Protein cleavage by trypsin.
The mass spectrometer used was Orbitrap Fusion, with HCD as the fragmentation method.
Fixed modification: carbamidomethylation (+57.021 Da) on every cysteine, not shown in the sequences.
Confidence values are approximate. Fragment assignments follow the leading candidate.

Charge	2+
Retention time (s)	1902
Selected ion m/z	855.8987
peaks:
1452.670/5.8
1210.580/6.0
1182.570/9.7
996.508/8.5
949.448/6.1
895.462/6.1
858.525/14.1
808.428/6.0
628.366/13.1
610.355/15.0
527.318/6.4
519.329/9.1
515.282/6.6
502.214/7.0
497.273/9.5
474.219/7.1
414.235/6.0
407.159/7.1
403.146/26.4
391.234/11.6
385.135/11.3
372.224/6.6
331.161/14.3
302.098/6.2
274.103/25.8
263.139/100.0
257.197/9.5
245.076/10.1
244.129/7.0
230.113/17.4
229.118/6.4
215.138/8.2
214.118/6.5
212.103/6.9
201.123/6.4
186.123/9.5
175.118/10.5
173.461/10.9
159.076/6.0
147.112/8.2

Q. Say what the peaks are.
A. y2 (263.139); y3 (391.234); y4 (519.329); b2 (159.076); b3 (274.103); b4 (403.146); b5 (502.214); y8-18 (949.448); b4-18 (385.135); a5 (474.219); internal-EV-28 (201.123); internal-EV (229.118); internal-DK (244.129); internal-DE (245.076); internal-KK (257.197); internal-GDE (302.098); internal-DKK (372.224)

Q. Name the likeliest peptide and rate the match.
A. TGDEVELM[Oxidation]ADDKKPF (firm, 99%)

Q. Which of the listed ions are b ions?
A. b2, b3, b4 and b5.

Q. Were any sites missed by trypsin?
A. The chain stayed uncut after K12, which makes 1.

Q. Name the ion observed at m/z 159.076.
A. The peak at m/z 159.076 is assigned to b2, which represents the first 2 residues (TG), charge 1+.

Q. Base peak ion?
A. That peak, m/z 263.139, is y2: the last 2 residues (PF), charge 1+.